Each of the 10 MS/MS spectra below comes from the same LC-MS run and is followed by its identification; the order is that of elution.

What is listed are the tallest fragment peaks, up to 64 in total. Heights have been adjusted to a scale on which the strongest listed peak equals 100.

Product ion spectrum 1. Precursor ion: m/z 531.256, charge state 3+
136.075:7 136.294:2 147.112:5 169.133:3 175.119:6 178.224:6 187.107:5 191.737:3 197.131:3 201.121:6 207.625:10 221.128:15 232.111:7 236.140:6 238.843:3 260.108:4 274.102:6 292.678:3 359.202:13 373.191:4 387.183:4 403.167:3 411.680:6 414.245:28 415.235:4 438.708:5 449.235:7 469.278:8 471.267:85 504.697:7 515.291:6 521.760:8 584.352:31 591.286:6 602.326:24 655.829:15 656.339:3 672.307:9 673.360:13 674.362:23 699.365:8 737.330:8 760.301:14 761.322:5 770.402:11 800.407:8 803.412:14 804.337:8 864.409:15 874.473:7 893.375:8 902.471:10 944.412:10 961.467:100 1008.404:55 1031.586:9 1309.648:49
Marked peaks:
175.119 → y1 +R
414.245 → y4 +PAA
207.625 → y4^2
471.267 → y5 +G
236.140 → y5^2
584.352 → y6 +I
292.678 → y6^2
699.365 → y7 +D
770.402 → y8 +A
411.680 → b7^2
893.375 → b8 +A
1008.404 → b9 +D
737.330 → y14-NH3^2
804.337 → b7-H2O
944.412 → b9-CH4SO
221.128 → a2
Top hit: TFTHSTM[Oxidation]ADIGPAAR
ID confidence: 90%
Modifications: oxidation on M7 | Formula: C67H106N20O23S | Explained intensity: 40%

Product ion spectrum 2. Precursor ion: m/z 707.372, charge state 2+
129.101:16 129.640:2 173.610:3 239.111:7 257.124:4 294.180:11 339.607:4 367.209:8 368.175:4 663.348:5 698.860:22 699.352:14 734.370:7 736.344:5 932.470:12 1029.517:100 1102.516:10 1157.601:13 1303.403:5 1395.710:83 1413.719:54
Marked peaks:
294.180 → y2 +FK
734.370 → y6
932.470 → y8 +PT
1029.517 → y9 +P
257.124 → b2 +QQ
129.101 → y1-H2O
239.111 → b2-H2O
367.209 → b3-H2O
663.348 → b6-NH3
698.860 → prec-NH3^2
Top hit: QQKPPTPVEDFK
ID confidence: 90%
Modifications: none | Formula: C64H100N16O20 | Explained intensity: 49% | From protein: Rasputin (rin, Q9NH72)

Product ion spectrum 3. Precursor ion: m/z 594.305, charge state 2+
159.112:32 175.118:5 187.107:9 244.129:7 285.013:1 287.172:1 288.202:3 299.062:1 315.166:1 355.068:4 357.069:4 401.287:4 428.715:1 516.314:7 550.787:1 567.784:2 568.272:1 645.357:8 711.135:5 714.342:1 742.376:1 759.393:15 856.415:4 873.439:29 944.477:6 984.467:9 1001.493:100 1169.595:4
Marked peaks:
175.118 → y1 +R
288.202 → y2 +I
401.287 → y3 +L
516.314 → y4 +D
645.357 → y5 +E
759.393 → y6 +N
873.439 → y7 +N
944.477 → y8 +A
1001.493 → y9 +G
550.787 → y10^2 +V
187.107 → b2 +SV
244.129 → b3 +G
315.166 → b4 +A
742.376 → y6-NH3
856.415 → y7-NH3
428.715 → y7-NH3^2
984.467 → y9-NH3
159.112 → a2
287.172 → a4
Top hit: SVGANNEDLIR
ID confidence: 99%
Modifications: none | Formula: C48H82N16O19 | Explained intensity: 91% | From protein: Protein-L-isoaspartate(D-aspartate) O-methyltransferase (Pcmt, Q27869)

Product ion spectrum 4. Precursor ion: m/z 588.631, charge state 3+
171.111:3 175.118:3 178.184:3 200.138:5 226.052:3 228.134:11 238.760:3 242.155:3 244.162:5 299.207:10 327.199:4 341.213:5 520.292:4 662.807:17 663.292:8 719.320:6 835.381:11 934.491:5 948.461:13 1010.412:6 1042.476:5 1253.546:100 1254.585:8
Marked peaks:
244.162 → y2 +PK
1042.476 → y9
1253.546 → y11 +PN
662.807 → y12^2 +A
171.111 → b2 +LG
228.134 → b3 +G
327.199 → b4 +V
200.138 → a3
299.207 → a4
341.213 → int GVIA
Top hit: LGGVIAPNDGEC[Carbamidomethyl]HLSPK
ID confidence: 90%
Modifications: carbamidomethylation on C12 | Formula: C75H122N22O25S | Explained intensity: 69% | From protein: Integrin beta-PS (mys, P11584)

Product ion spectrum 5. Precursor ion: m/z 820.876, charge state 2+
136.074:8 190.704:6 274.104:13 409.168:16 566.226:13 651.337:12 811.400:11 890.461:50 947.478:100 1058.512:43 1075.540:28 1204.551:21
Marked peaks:
651.337 → y5
890.461 → y8 +PAA
947.478 → y9 +G
1075.540 → y10 +Q
274.104 → b3 +ASD
1058.512 → y10-NH3
136.074 → Y immonium
Top hit: ASDYEQGPAAFDELK
ID confidence: 90%
Modifications: none | Formula: C72H105N17O27 | Explained intensity: 79% | From protein: Hsc70Cb, isoform G (Hsp110, M9MSL3)

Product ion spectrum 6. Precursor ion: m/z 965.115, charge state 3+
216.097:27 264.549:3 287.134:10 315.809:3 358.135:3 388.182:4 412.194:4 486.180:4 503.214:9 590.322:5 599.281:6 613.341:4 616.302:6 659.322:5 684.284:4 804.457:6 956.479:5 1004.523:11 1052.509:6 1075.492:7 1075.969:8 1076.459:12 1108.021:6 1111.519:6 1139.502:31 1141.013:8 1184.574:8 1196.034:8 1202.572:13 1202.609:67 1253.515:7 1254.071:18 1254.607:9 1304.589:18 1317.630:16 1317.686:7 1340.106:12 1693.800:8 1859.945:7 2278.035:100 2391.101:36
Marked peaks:
590.322 → y5
804.457 → y7 +TL
1004.523 → y9 +AE
1202.609 → y11 +PT
1317.630 → y12 +D
659.322 → y12^2
1075.492 → y19^2
2278.035 → y21 +GA
1139.502 → y21^2
2391.101 → y22 +I
216.097 → b2 +TN
287.134 → b3 +A
388.182 → b4 +T
503.214 → b5 +D
616.302 → b6 +I
486.180 → b5-NH3
358.135 → int GAND
Top hit: TNATDIGANDVEM[Oxidation]EVDPTAETLADEKK
ID confidence: 90%
Modifications: oxidation on M13 | Formula: C118H193N31O51S | Explained intensity: 65% | From protein: Probable 26S proteasome non-ATPase regulatory subunit 3 (Rpn3, P25161)

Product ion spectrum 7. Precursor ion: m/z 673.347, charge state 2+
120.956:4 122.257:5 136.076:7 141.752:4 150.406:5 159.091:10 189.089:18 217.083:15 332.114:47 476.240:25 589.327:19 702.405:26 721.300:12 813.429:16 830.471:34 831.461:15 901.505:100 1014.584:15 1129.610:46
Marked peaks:
476.240 → y4
589.327 → y5 +L
702.405 → y6 +I
830.471 → y7 +Q
901.505 → y8 +A
1014.584 → y9 +L
1129.610 → y10 +D
217.083 → b2 +SE
332.114 → b3 +D
813.429 → y7-NH3
189.089 → a2
Top hit: SEDLAQILAEEK
ID confidence: 99%
Modifications: none | Formula: C57H96N14O23 | Explained intensity: 85% | From protein: CTTNBP2 N-terminal-like protein (Naus, Q8SX68)

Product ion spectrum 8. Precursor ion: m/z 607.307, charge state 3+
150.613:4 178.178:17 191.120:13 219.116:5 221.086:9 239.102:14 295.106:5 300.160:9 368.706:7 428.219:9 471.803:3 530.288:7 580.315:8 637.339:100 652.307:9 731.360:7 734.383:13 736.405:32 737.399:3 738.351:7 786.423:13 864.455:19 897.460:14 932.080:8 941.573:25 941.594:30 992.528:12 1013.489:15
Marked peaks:
580.315 → y6
637.339 → y7 +G
736.405 → y8 +V
368.706 → y8^2
864.455 → y10 +GA
992.528 → y12 +GA
219.116 → b2 +AF
1013.489 → b10
191.120 → a2
Top hit: AFSYLM[Oxidation]VGAGAVGGAYAAK
ID confidence: 90%
Modifications: oxidation on M6 | Formula: C83H126N20O24S | Explained intensity: 50%

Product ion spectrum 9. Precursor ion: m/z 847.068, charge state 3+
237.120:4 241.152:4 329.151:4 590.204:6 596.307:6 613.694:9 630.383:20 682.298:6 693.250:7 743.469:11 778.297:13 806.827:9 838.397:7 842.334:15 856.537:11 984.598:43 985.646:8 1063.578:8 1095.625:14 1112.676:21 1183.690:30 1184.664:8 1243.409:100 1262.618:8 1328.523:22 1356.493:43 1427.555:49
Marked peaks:
630.383 → y6
743.469 → y7 +L
856.537 → y8 +L
984.598 → y10 +GA
1112.676 → y11 +Q
1183.690 → y12 +A
693.250 → b5
1243.409 → b10
1356.493 → b11 +L
1427.555 → b12 +A
778.297 → b13^2 +Q
842.334 → b15^2 +GA
1095.625 → y11-NH3
613.694 → b10-NH3^2
Top hit: HC[Carbamidomethyl]HEESSNM[Oxidation]DLAQGALLGLVVDK
ID confidence: 90%
Modifications: carbamidomethylation on C2 and oxidation on M9 | Formula: C105H171N31O38S2 | Explained intensity: 80% | From protein: Eukaryotic translation initiation factor 3 subunit H (eIF3h, Q9U9Q4)

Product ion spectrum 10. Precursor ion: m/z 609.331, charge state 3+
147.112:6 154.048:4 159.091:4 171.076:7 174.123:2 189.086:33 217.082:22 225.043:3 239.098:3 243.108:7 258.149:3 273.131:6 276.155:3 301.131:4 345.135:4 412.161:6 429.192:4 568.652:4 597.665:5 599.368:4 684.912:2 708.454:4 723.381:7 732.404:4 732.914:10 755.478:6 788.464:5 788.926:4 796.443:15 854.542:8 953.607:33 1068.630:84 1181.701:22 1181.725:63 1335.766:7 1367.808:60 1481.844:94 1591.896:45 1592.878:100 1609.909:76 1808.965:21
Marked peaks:
147.112 → y1 +K
276.155 → y2 +E
599.368 → y5 +PII
755.478 → y6 +R
854.542 → y7 +V
953.607 → y8 +V
1068.630 → y9 +D
1181.725 → y10 +I
1367.808 → y11 +W
1481.844 → y12 +N
1609.909 → y13 +Q
217.082 → b2 +SE
345.135 → b3 +Q
258.149 → y2-H2O
732.914 → y12-NH3^2
1591.896 → y13-H2O
1592.878 → y13-NH3
796.443 → y13-H2O^2
189.086 → a2
243.108 → int QN
301.131 → int NW
159.091 → W immonium
Top hit: SEQNWIDVVRPIIEK
ID confidence: 99%
Modifications: none | Formula: C82H132N22O25 | Explained intensity: 85% | From protein: Ubiquitin carboxyl-terminal hydrolase (Uch-L5, Q9XZ61)

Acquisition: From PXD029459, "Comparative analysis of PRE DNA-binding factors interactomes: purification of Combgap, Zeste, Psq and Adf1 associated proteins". The sample analysed here came from Drosophila melanogaster. Affinity purification coupled to mass spectrometry was used to identify proteins associated with four Polycomb Response Element DNA-binding factors (Combgap, Psq, Zeste and Adf1) in Drosophila. Nuclear extracts from S2 cells were immunoprecipitated with polyclonal antibodies against each factor or with non-immune rabbit IgG as a control, each in triplicate. Sample details: strain: S2 cells; material: nuclear extract; extract: immunoprecipitation eluate. Enzyme: trypsin. These spectra were measured on Orbitrap Fusion Lumos.